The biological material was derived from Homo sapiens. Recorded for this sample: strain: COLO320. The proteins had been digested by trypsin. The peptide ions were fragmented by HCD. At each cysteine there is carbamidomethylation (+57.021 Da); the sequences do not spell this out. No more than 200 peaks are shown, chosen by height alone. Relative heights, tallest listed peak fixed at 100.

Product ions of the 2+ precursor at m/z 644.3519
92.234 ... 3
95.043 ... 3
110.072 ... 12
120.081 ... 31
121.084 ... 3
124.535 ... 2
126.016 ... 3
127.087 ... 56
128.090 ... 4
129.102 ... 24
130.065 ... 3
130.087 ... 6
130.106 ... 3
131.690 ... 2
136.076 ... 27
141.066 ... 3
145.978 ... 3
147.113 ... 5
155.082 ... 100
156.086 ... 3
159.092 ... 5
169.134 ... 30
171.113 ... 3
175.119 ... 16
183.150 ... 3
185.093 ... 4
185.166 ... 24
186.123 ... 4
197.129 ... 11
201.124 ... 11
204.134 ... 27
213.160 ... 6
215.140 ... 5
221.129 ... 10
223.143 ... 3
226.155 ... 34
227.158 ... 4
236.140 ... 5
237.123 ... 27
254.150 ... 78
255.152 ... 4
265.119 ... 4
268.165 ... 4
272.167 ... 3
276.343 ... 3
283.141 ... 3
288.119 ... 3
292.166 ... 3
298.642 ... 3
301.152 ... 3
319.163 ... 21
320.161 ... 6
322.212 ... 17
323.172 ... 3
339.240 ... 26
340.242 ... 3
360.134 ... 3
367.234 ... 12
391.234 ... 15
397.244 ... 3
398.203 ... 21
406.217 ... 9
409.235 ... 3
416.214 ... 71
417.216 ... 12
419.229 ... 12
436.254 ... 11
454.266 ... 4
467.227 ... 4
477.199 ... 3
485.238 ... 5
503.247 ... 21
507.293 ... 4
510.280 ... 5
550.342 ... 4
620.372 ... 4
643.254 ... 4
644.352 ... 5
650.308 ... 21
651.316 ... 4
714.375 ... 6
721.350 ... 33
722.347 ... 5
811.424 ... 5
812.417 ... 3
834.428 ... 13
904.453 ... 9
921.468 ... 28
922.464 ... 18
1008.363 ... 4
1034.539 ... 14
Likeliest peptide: GPVLSLAFSPN(deam)GK
Confidence: confident
Monoisotopic mass: 1286.6871 Da
Mass error: +1.7 ppm
Explained intensity: 75%
Bonds covered: 11 of 12
Taxon: Homo sapiens
Assigned peaks: 120.08 -> imm. F, 121.08 -> imm. F iso1, 127.09 -> a2, 128.09 -> a2 iso1, 129.10 -> y1-18, 130.09 -> y1-17, 130.11 -> y1-18 iso1, 147.11 -> y1, 155.08 -> b2, 156.09 -> b2 iso1, 169.13 -> internal PV-28, 185.09 -> internal SP, 185.17 -> internal VL-28, 186.12 -> y2-18, 197.13 -> internal PV, 201.12 -> internal LS, 204.13 -> y2, 213.16 -> internal VL, 226.16 -> a3, 227.16 -> a3 iso1, 236.14 -> b3-18, 254.15 -> b3, 255.15 -> b3 iso1, 301.15 -> y3-18, 319.16 -> y3, 339.24 -> a4, 340.24 -> a4 iso1, 367.23 -> b4, 397.24 -> internal PVLS, 398.20 -> y4-18, 416.21 -> y4, 417.22 -> y4 iso1, 419.23 -> internal SLAF, 436.25 -> b5-18, 454.27 -> b5, 485.24 -> y5-18, 503.25 -> y5, 620.37 -> b7-18, 644.35 -> precursor^2, 650.31 -> y6, 651.32 -> y6 iso1, 721.35 -> y7, 722.35 -> y7 iso1, 834.43 -> y8, 921.47 -> y9, 922.46 -> y9 iso1